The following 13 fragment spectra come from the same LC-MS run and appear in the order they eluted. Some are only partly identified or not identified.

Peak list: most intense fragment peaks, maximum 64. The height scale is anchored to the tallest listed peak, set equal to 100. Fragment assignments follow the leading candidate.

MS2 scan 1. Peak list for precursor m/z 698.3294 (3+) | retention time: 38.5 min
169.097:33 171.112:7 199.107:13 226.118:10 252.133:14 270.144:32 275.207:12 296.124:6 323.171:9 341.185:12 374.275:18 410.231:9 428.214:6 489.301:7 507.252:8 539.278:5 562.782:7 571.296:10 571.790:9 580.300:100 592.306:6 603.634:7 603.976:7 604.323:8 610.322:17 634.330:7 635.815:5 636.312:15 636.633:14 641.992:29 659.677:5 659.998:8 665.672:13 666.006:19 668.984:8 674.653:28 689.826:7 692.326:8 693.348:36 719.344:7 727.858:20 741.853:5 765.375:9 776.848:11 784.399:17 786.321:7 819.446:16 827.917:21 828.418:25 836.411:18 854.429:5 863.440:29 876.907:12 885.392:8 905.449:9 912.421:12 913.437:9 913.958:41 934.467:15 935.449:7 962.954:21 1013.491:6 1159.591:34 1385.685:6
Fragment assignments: y2 275.207 | y3 374.275 | y4 489.301 | y5 604.323 | y7 819.446 | y7 2+ 410.231 | y10 1159.591 | y10 2+ 580.300 | y12 1385.685 | y12 2+ 693.348 | y13 2+ 776.848 | y15 2+ 876.907 | y16 2+ 912.421 | y17 2+ 962.954 | y18 3+ 674.653 | b2 169.097 | b3 270.144 | b4 341.185 | b5 428.214 | y10-H2O 2+ 571.296 | y10-NH3 2+ 571.790 | y11-H2O 2+ 635.815 | y11-NH3 2+ 636.312 | y13-H3PO4 2+ 727.858 | y14-H3PO4 2+ 784.399 | y15-H3PO4 2+ 827.917 | y16-H3PO4 2+ 863.440 | y17-H3PO4 2+ 913.958 | b3-H2O 252.133 | b4-H2O 323.171 | b7-H3PO4 610.322 | b9-H3PO4 836.411 | p-H3PO4 3+ 665.672 | p-H2O 3+ 692.326 | internal PT-CO 171.112 | internal PT 199.107 | internal PQ 226.118 | p-H3PO4 3+ iso1 666.006 | y15-H3PO4 2+ iso1 828.418
Ranking:
  APTASLS(+79.97)PEPQDSKDDVKK (almost certain, 99%)
Modifications: phosphorylation on S7

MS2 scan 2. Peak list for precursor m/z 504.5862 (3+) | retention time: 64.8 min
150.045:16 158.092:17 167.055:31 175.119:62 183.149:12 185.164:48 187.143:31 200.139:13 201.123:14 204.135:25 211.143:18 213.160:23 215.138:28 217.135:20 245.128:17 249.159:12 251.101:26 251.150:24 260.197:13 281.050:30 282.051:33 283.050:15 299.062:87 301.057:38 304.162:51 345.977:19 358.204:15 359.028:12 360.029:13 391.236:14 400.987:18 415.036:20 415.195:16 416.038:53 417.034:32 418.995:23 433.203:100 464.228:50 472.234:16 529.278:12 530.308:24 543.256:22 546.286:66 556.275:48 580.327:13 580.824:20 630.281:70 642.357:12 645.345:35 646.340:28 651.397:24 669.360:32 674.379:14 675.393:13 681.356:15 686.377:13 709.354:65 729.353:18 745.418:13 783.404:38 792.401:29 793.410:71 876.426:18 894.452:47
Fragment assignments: y2 204.135 | y5 543.256 | y6 630.281 | y7 729.353 | y13 3+ 472.234 | b5 556.275 | b6 669.360 | b7 783.404
Ranking:
  PPFVDLNVSSHDGK (highly likely, 85%)
Modifications: none | Termini: one end was not made by the enzyme

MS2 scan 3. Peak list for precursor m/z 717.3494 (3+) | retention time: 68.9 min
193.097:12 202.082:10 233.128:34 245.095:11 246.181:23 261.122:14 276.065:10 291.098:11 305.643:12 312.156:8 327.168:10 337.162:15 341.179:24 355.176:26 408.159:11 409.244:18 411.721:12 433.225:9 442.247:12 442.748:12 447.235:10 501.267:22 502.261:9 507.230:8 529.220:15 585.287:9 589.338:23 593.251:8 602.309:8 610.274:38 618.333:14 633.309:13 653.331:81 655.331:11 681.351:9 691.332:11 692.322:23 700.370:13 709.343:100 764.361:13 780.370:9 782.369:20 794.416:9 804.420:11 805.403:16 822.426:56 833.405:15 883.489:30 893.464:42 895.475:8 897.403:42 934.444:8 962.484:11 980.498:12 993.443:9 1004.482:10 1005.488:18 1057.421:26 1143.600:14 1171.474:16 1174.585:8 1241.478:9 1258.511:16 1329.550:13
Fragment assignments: b3 337.162 | b5 610.274 | b5 2+ 305.643 | b6 709.343 | b6 2+ 355.176 | b7 822.426 | b7 2+ 411.721 | b8 893.464 | b8 2+ 447.235 | b9 980.498 | b4-NH3 433.225 | b5-NH3 593.251 | b6-H2O 691.332 | b6-NH3 692.322 | b7-H2O 804.420 | b7-NH3 805.403 | b9-H2O 962.484 | a6 681.351 | internal DKP 341.179
Ranking:
  QAHLC(+57.02)VLASNC(+57.02)DKPMYIK with an M+2 precursor (about even, 60%)

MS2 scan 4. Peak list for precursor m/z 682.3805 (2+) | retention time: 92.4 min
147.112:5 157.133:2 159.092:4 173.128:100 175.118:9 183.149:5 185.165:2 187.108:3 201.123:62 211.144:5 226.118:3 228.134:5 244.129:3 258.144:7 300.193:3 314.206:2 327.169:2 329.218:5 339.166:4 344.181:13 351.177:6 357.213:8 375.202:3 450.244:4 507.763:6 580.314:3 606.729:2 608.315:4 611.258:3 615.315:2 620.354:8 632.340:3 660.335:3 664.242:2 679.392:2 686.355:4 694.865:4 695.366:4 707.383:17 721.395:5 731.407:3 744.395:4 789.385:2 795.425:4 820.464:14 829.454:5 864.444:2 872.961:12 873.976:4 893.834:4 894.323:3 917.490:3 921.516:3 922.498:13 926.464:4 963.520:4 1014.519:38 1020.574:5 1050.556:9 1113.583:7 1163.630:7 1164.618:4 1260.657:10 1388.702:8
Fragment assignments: y3 344.181 | y5 580.314 | y9 963.520 | y10 1050.556 | y11 1163.630 | b2 201.123 | b3 314.206 | b9 921.516 | b10 1020.574 | y6-NH3 2+ 339.166 | a2 173.128 | internal PL-CO 183.149 | internal PL 211.144 | internal ISG 258.144 | internal VIS 300.193 | internal VNH 351.177 | internal VISG 357.213 | internal VNHV 450.244
Ranking:
  TVISGLVNHVPLD (almost certain, 99%)
Modifications: none | Termini: one end was not made by the enzyme

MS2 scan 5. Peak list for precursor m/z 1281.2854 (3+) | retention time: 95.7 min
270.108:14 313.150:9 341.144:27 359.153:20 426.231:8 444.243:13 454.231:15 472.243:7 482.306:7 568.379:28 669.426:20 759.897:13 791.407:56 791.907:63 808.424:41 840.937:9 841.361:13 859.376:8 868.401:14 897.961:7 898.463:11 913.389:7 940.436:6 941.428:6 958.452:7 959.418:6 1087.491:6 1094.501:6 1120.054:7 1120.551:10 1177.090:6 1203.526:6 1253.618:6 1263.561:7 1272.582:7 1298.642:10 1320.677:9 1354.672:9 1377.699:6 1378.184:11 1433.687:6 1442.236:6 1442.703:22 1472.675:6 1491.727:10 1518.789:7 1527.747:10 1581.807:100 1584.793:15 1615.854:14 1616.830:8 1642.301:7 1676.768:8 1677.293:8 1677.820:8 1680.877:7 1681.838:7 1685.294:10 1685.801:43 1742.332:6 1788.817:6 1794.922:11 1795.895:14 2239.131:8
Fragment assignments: y5 568.379 | y6 669.426 | y11 1298.642 | y14 1581.807 | y14 2+ 791.407 | y15 1680.877 | y15 2+ 840.937 | y16 1795.895 | y16 2+ 898.463 | y20 2+ 1120.551 | y21 2+ 1177.090 | y24 2+ 1320.677 | y25 2+ 1378.184 | y26 2+ 1442.703 | y28 2+ 1527.747 | y29 2+ 1584.793 | y30 2+ 1642.301 | y31 2+ 1685.801 | y32 2+ 1742.332 | b4 359.153 | b5 472.243 | b9 859.376 | b10 958.452 | b11 1087.491 | y26-H2O 2+ 1433.687 | y31-H2O 2+ 1676.768 | y31-NH3 2+ 1677.293 | b3-H2O 270.108 | b4-H2O 341.144 | b5-H2O 454.231 | b9-H2O 841.361 | b10-H2O 940.436 | b10-NH3 941.428 | a5 444.243 | y14 2+ iso1 791.907
Ranking:
  EGTAISDNAVEDSSIISEEVN(+0.98)VPSVEEQQDTPPVKK (more likely than not, 70%)

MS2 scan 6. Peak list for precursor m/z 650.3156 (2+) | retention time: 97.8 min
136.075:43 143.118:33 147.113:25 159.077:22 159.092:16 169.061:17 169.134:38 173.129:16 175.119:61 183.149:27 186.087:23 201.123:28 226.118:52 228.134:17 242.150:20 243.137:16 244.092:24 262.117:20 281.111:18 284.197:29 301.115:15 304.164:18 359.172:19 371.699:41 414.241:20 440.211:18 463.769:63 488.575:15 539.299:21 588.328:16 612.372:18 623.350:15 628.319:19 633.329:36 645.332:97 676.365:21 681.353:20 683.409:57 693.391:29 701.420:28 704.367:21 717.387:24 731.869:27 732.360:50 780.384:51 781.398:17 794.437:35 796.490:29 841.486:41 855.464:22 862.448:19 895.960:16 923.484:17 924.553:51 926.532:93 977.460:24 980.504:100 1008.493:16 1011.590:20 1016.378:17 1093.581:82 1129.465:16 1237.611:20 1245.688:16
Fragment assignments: y1 175.119 | y2 304.164 | y5 633.329 | y8 1008.493 | b7 780.384
Ranking:
  GSFDIFITDER (more likely than not, 70%)

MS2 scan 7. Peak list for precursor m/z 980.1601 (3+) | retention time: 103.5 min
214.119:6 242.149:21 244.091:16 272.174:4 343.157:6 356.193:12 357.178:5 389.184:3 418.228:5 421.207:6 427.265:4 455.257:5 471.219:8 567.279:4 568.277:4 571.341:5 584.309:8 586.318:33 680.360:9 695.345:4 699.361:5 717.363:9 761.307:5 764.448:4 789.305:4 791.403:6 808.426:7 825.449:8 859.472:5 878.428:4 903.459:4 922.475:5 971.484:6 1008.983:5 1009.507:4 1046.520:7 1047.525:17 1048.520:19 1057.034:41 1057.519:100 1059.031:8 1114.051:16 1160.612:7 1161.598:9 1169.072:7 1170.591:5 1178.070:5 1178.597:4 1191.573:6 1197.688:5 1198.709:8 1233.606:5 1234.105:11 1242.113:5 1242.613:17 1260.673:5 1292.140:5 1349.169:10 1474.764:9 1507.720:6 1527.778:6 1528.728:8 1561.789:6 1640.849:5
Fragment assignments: y4 418.228 | y6 586.318 | y7 717.363 | y9 903.459 | y18 2+ 1008.983 | y19 2+ 1057.519 | y20 2+ 1114.051 | y21 2+ 1178.070 | y22 2+ 1242.613 | y23 2+ 1292.140 | y24 2+ 1349.169 | b2 242.149 | b3 356.193 | b4 455.257 | b5 584.309 | b7 825.449 | y7-H2O 699.361 | y19-H2O 2+ 1048.520 | y21-H2O 2+ 1169.072 | y22-H2O 2+ 1233.606 | y22-NH3 2+ 1234.105 | b5-NH3 567.279 | b6-NH3 695.345 | b7-NH3 808.426 | b17-H2O 2+ 1009.507 | a4 427.265 | internal NV 214.119 | internal VEQ 357.178 | internal QNVE 471.219 | internal PPDEIK 680.360
Ranking:
  LQNVEQLPPDEIKELC(+57.02)Q(+0.98)SVMPAGVDK (more likely than not, 70%)

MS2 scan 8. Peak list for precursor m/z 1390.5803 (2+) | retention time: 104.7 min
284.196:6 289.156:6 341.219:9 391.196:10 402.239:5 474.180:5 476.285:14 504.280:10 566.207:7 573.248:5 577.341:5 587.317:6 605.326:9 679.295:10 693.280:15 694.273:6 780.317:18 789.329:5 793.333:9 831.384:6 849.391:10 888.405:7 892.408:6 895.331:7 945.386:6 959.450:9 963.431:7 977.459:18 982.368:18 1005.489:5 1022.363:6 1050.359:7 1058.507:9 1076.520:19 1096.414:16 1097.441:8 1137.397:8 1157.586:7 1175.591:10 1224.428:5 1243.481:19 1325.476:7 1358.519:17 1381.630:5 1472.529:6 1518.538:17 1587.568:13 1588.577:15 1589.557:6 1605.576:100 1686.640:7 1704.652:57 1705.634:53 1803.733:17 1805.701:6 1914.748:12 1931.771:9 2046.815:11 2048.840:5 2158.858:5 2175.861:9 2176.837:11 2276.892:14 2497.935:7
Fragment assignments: y6 693.280 | y7 780.317 | y8 895.331 | y9 982.368 | y10 1096.414 | y11 1243.481 | y12 1358.519 | y13 1518.538 | y14 1605.576 | y15 1704.652 | y16 1803.733 | y17 1931.771 | y18 2046.815 | y19 2175.861 | y20 2276.892 | b3 284.196 | b4 341.219 | b5 504.280 | b6 605.326 | b8 849.391 | b9 977.459 | b10 1076.520 | b11 1175.591 | y14-H2O 1587.568 | y14-NH3 1588.577 | y15-H2O 1686.640 | y17-NH3 1914.748 | b6-H2O 587.317 | b8-H2O 831.384 | b9-H2O 959.450 | b10-H2O 1058.507 | b11-H2O 1157.586 | a5 476.285 | internal TEDQ 474.180
Ranking:
  GILGYTEDQVVSC(+57.02)DFNSDSHSSTFD (almost certain, 99%)
Modifications: carbamidomethylation on C13 | Termini: one end was not made by the enzyme

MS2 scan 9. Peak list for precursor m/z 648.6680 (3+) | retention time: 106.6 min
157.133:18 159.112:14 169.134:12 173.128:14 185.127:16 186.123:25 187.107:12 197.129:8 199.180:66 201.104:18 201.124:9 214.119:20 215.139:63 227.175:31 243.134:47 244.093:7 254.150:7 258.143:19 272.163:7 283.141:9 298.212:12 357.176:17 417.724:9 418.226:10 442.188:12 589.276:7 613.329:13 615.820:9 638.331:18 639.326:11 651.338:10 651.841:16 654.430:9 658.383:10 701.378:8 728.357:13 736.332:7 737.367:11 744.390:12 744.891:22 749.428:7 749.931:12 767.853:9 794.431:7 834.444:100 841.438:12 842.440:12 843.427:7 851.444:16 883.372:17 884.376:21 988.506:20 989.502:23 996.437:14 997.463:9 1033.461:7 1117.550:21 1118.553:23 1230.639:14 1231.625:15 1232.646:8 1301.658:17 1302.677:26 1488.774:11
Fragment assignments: y5 613.329 | y6 728.357 | y7 841.438 | y8 988.506 | y9 1117.550 | y10 1230.639 | y10 2+ 615.820 | y11 2+ 651.338 | y13 2+ 744.390 | y15 2+ 851.444 | b2 243.134 | y15-H2O 2+ 842.440 | a2 215.139 | internal SVA 258.143 | y8 iso1 989.502 | y9 iso1 1118.553
Ranking:
  LEN(+0.98)VSVALEFLDHESIK (about even, 40%)
  LENVSVALEFLDHESIK with an M+1 precursor (less likely, 5%)
The 1 Da shift has two readings: isotope or deamidation.

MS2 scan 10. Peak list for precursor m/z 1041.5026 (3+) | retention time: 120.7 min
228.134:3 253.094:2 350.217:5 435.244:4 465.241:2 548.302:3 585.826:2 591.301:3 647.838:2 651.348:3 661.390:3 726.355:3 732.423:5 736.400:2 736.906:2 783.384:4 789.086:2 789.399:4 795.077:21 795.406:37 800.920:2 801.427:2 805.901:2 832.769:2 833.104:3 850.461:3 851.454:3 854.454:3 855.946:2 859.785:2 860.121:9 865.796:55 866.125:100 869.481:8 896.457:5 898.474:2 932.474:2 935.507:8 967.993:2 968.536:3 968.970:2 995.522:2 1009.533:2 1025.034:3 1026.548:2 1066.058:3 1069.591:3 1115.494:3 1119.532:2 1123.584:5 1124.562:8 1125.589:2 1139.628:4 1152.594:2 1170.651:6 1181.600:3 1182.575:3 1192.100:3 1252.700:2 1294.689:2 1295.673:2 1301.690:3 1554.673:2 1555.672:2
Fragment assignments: no assignments
Ranking: unknown

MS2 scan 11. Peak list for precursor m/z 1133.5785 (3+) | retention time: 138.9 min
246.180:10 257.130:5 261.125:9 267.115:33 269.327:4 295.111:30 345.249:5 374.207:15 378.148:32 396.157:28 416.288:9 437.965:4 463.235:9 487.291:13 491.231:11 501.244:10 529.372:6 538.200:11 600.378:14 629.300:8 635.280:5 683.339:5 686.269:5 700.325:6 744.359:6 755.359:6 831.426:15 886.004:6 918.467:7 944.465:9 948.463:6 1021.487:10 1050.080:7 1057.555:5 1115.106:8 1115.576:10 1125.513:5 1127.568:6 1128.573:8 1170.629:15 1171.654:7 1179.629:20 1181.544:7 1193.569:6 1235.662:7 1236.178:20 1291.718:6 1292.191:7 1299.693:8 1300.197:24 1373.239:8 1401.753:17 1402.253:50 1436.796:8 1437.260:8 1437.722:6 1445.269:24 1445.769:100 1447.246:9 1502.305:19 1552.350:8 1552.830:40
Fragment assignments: y2 246.180 | y3 345.249 | y4 416.288 | y5 529.372 | y16 2+ 886.004 | y20 2+ 1115.106 | y21 2+ 1179.629 | y22 2+ 1236.178 | y23 2+ 1300.197 | y25 2+ 1402.253 | y26 2+ 1445.769 | y27 2+ 1502.305 | y28 2+ 1552.830 | b2 295.111 | b3 396.157 | b21 2+ 1193.569 | y21-H2O 2+ 1170.629 | y26-NH3 2+ 1437.260 | b3-H2O 378.148 | b4-H2O 491.231 | b6-H2O 635.280 | b16-H2O 2+ 948.463 | a2 267.115 | p-H2O 3+ 1127.568
Ranking:
  YMTISGFQIEETIDRETSGNLEQ(+0.98)LLLAVVK (about even, 55%)
  YMTISGFQIEETIDRETSGN(+0.98)LEQLLLAVVK (less likely, 30%)
Same sequence; the site is what is uncertain.

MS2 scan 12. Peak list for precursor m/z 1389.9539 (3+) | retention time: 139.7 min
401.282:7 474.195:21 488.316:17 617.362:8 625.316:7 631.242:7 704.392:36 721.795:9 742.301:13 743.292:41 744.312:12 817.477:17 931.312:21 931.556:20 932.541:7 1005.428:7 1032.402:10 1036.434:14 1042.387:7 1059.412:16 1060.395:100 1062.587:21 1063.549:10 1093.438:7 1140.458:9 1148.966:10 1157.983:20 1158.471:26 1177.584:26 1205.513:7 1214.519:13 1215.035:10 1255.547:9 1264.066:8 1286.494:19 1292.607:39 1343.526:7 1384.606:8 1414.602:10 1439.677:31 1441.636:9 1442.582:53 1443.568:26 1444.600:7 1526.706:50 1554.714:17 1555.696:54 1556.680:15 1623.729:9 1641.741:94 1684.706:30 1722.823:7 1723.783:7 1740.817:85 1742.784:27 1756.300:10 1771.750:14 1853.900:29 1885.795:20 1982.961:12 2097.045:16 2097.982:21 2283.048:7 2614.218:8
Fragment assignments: y3 401.282 | y4 488.316 | y5 617.362 | y6 704.392 | y7 817.477 | y10 1177.584 | y11 1292.607 | y12 1439.677 | y13 1526.706 | y14 1641.741 | y15 1740.817 | y16 1853.900 | y17 1982.961 | y19 2283.048 | y27 2+ 1554.714 | b4 474.195 | b7 743.292 | b10 1060.395 | b12 1286.494 | b13 1343.526 | b14 1442.582 | b14 2+ 721.795 | b15 1555.696 | b16 1684.706 | b17 1771.750 | b18 1885.795 | b19 2+ 1036.434 | b20 2+ 1093.438 | b21 2+ 1157.983 | b22 2+ 1214.519 | b23 2+ 1264.066 | y14-H2O 1623.729 | y15-H2O 1722.823 | y15-NH3 1723.783 | b10-H2O 1042.387 | b21-H2O 2+ 1148.966 | b22-H2O 2+ 1205.513 | b23-NH3 2+ 1255.547 | a10 1032.402 | internal PEGVIE 625.316
Ranking:
  SRDN(+0.98)GPDGMEPEGVIESNWNEIVDSFDDMNLSESLLR (highly likely, 95%)
Modifications: deamidation on N4

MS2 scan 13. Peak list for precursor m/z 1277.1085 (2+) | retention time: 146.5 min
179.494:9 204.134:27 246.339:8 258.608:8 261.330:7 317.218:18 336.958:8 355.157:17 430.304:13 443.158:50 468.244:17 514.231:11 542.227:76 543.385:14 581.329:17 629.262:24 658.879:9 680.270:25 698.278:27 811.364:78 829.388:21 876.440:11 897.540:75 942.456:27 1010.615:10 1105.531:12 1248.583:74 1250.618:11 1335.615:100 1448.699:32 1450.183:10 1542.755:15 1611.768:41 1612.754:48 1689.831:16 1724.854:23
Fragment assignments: y10 1248.583 | y11 1335.615 | y12 1448.699 | y13 1611.768 | y14 1724.854 | b4 443.158 | b5 542.227 | b6 629.262 | b8 829.388 | b9 942.456 | b10 1105.531 | b7-H2O 698.278 | b8-H2O 811.364 | a5 514.231
Ranking:
  C(+39.99)LDAVSSLLYLSPEQQTDDFLR (less likely, 35%)

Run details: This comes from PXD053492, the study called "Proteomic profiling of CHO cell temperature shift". The sample was obtained from Cricetulus griseus. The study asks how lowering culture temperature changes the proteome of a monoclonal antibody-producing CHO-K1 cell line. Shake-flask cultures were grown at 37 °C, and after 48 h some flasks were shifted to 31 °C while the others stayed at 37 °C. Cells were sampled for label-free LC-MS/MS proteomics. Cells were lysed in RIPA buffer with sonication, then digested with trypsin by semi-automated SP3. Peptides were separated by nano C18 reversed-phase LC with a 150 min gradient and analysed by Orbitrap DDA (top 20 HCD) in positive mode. Recorded for this sample: strain: CHO-K1 (monoclonal antibody producing); material: cells; medium: SFM-II; treatment: 37 °C (no shift). Proteins were digested with trypsin. The instrument was Orbitrap Eclipse, and the fragmentation method was HCD.